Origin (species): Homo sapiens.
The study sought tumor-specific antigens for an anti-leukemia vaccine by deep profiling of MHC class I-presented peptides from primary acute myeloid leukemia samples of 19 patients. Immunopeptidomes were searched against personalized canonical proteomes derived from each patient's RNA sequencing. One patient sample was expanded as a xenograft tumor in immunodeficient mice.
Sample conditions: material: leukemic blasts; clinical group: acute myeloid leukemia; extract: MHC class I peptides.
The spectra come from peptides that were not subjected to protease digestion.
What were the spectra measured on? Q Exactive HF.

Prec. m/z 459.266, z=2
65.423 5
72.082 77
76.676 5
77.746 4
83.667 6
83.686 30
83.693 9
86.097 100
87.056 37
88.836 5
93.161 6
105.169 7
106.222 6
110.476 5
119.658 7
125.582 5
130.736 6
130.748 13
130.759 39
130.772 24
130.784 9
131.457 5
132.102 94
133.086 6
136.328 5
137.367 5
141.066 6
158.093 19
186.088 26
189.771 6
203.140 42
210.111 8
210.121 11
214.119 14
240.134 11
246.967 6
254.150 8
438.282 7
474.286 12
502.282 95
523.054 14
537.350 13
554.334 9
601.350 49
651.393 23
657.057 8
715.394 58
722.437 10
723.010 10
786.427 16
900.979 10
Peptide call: M[Oxidation]RVVVNAL 0.95
Mods: oxidation on M1; Formula: C39H72N12O11S; Calculated mass: 916.5164 Da; Matched intensity: 68%; Bond coverage: 4 of 7; Precursor neutral mass: 916.517 Da; Order not fixed by the main ion series: M1-V4
Peak assignments: 132.102: y1+, 203.140: y2+, 502.282: b4+, 601.350: b5+, 715.394: b6+, 786.427: b7+, 438.282: b4-CH4SO+, 537.350: b5-CH4SO+, 651.393: b6-CH4SO+, 722.437: b7-CH4SO+, 474.286: a4+, 158.093: internal NA-CO, 186.088: internal NA, 214.119: internal VN, 72.082: V immonium, 86.097: L/I immonium, 87.056: N immonium